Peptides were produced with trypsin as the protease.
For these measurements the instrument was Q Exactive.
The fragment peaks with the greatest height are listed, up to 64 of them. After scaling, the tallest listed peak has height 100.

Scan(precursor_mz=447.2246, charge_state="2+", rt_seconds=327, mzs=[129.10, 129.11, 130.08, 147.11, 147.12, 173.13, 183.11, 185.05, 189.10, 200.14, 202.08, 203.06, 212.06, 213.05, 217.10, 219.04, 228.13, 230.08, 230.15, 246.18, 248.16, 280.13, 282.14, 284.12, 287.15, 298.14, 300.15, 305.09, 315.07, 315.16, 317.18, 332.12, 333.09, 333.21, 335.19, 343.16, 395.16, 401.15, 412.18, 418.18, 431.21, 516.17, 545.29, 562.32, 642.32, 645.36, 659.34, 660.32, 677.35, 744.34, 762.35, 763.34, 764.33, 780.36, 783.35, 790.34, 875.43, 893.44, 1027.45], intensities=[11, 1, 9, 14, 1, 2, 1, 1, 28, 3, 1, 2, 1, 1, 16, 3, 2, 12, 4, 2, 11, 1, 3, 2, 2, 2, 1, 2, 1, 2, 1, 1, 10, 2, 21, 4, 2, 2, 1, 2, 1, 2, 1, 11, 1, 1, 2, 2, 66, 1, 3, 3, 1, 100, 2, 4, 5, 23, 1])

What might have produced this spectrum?
LCDNLSTK (secure)

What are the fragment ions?
189.10 a2 | 217.10 b2 | 228.13 int NL | 230.08 int DN | 230.15 y2-18 | 248.16 y2 | 317.18 y3-18 | 332.12 b3 | 333.09 int CDN | 335.19 y3 | 343.16 int DNL | 545.29 y5-17 | 562.32 y5 | 659.34 y6-18 | 660.32 y6-17 | 677.35 y6 | 762.35 y7-18 | 763.34 y7-17 | 780.36 y7 | 893.44 parent

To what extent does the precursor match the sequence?
We calculate m/z 447.2235, so the error is +2.5 ppm.

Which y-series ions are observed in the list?
y2, y3, y5, y6 and y7.

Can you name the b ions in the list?
b2 and b3.

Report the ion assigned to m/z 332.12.
Identity of m/z 332.12: b3 - the first 3 residues (LCD), charge 1+.